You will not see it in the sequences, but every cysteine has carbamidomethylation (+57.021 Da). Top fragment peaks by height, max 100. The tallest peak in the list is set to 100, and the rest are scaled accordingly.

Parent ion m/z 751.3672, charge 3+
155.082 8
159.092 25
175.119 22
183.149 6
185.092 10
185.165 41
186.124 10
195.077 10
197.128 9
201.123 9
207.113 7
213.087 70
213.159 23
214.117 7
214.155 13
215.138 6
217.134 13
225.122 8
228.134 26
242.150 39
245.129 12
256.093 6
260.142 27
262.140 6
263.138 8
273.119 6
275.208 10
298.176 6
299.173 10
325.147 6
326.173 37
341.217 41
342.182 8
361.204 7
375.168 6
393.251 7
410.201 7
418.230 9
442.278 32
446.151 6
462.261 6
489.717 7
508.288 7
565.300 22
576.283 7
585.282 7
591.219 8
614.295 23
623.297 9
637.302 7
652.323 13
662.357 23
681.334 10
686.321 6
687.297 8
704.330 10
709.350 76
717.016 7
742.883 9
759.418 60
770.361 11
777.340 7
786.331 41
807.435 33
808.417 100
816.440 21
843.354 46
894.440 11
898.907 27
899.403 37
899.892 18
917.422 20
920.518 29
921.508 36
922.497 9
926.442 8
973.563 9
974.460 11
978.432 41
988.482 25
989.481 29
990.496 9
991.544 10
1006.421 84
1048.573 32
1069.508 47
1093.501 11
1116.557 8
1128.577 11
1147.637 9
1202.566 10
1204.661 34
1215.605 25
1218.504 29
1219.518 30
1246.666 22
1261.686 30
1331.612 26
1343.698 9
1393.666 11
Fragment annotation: 262.140 -> y2 +DK; 361.204 -> y3 +V; 418.230 -> y4 +G; 565.300 -> y5 +F; 652.323 -> y6 +S; 709.350 -> y7 +G; 808.417 -> y8 +V; 921.508 -> y9 +I; 1246.666 -> y12 +PDL; 1069.508 -> y20 2+; 614.295 -> b6; 786.331 -> b8 +GN[Deamidated]; 843.354 -> b9 +G; 1006.421 -> b10 +Y; 1218.504 -> b12 +PD; 1331.612 -> b13 +L; 978.432 -> a10; 326.173 -> int. PDL
Possible sequences:
1. GGRDLDGN[Deamidated]GYPDLIVGSFGVDK | very strong, 99%
Elemental formula: C98H150N26O35 | Monoisotopic mass: 2251.0757 Da | Bond coverage: 14 of 21 | Protein: Integrin alpha-5 (ITGA5, P08648) | Residues: 462-483 | Species: Homo sapiens | Neutral mass: 2251.080 Da

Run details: The sample material stems from Homo sapiens. The study asks which proteins human primary monocyte-derived macrophages secrete in extracellular vesicles during influenza A virus infection. Vesicles were isolated from macrophage culture supernatants and analysed by LC-MS/MS. Recorded for this sample: material: extracellular vesicles from monocyte-derived macrophages. The enzyme used for digestion was trypsin. Ions fragmented via HCD.